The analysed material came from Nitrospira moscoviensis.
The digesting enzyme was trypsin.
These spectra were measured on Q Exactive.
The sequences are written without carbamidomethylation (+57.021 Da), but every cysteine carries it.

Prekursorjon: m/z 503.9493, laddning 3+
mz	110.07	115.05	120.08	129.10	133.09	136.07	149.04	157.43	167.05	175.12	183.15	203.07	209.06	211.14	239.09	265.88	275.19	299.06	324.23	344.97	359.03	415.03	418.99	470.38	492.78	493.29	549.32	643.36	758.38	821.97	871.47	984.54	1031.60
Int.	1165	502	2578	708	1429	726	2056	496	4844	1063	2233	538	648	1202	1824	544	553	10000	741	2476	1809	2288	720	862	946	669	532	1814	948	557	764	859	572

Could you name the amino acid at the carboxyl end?
Arginine, i.e. R.

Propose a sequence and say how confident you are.
SDIPLLIDHFLAR - confident

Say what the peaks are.
F immonium (120.08), y5 (643.36), H immonium (110.07), y1 (175.12), y6 (758.38), y8^2 (492.78), y8 (984.54), y7 (871.47), internal IPL (324.23), b2 (203.07), y9^2 (549.32)